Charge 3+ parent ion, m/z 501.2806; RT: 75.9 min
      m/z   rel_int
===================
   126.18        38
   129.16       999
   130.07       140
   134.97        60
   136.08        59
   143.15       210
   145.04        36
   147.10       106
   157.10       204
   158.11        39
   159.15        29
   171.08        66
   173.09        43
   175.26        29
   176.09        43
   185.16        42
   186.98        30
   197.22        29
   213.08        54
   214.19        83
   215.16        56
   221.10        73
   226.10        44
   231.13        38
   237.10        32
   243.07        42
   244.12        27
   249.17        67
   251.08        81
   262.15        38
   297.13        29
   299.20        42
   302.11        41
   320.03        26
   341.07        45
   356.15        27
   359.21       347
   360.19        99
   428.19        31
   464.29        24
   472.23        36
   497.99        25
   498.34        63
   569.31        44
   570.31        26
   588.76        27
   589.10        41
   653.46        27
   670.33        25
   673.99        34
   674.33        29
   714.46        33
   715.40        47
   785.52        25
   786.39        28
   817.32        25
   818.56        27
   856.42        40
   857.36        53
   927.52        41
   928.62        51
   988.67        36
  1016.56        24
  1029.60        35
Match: GVGLFTAAANKIPDK
Reliability: 99%
Modifications: none
Calculated mass: 1500.8300 Da
Precursor mass error: -6.7 ppm
Matched intensity: 47%
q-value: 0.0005
Observed mass: 1500.820 Da
Assignments:
129.16: a2 or y1-H2O
359.21: y3
157.10: b2
147.10: y1
360.19: y3 13C
214.19: b3
927.52: y9
856.42: y8
262.15: y2
472.23: y4
714.46: y6
785.52: y7
464.29: y9++

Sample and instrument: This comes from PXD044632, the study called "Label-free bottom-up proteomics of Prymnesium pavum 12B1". organism=Prymnesium parvum. Experimental condition: strain: 12B1; material: lyophilized cell pellet; extract: tryptic peptides (urea/SDS lysate). Proteins were subjected to digestion with trypsin. Fragmentation was carried out by HCD, with Orbitrap Fusion as the instrument. Expect fragment mass errors of up to 0.5 m/z.